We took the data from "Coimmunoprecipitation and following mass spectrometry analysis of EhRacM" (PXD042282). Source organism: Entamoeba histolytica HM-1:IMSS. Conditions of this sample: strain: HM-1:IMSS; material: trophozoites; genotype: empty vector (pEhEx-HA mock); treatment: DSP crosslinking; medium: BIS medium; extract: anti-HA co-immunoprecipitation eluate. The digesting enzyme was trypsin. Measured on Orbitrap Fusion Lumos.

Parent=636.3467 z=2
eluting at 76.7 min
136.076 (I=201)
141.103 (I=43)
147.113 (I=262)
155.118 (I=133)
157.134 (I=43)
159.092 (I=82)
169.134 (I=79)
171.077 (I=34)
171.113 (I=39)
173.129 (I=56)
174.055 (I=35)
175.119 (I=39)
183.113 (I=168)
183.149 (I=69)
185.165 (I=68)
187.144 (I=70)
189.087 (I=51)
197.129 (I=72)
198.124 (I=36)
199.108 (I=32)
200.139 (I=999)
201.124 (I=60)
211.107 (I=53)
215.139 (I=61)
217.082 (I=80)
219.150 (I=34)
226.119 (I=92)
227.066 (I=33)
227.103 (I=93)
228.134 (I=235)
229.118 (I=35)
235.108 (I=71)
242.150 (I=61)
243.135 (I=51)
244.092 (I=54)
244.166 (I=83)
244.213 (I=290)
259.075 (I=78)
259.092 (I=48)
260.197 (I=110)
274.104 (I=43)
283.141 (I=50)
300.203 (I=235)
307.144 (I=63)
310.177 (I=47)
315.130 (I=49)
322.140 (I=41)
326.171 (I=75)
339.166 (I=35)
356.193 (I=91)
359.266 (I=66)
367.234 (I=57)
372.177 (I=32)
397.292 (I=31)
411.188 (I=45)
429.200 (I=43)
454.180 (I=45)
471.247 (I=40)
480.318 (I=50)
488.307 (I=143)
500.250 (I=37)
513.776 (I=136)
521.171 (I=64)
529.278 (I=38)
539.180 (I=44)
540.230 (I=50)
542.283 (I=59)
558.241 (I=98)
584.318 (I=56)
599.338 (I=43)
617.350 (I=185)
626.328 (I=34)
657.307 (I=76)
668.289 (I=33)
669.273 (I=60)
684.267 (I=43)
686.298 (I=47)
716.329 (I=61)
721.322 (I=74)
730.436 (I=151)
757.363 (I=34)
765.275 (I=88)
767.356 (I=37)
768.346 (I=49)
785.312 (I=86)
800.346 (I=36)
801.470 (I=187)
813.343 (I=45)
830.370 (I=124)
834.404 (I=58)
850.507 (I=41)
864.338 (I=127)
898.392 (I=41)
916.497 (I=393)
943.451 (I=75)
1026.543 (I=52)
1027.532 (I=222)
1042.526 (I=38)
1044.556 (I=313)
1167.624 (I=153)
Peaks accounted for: y1 at 147.113 | a2 at 200.139 | int. EV-CO at 201.124 | b2-NH3 at 211.107 | int. LE-CO at 215.139 | b2 at 228.134 | int. EV at 229.118 | int. LQ at 242.150 | int. LE at 243.135 | int. QD at 244.092 | int. EE at 259.092 | y2 at 260.197 | int. QDA at 315.130 | b3-NH3 at 339.166 | b3 at 356.193 | y3 at 359.266 | int. LEE at 372.177 | int. DALE at 429.200 | int. LEEV at 471.247 | y4 at 488.307 | y9-H2O++ at 513.776 | y5-H2O at 599.338 | y5 at 617.350 | y6 at 730.436 | b7-NH3 at 767.356 | y7 at 801.470 | y8 at 916.497 | y9-H2O at 1026.543 | y9-NH3 at 1027.532 | y9 at 1044.556
First choice: NLQDALEEVIK
Certainty: 99%
Runners-up: none in contention
Mods: none
Chemical formula: C55H94N14O20
Share of listed intensity explained: 47%
Cleavages seen: 9 of 10
Protein match: Uncharacterized protein (EHI_007010, C4M0H4)
Protein positions: 441-451
Protein's organism: Entamoeba histolytica
Precursor neutral mass: 1270.679 Da
Order taken from the database: N1-L2
Another precursor seems to contribute: IGLPVPQGFVITTEM[+15.9949]C[+57.0215]K, charge 3, m/z 636.00; its peaks: b2 at 171.113 | y2 at 307.144 | y3 at 454.180 | b5 at 480.318 | y5 at 684.267 | y6 at 785.312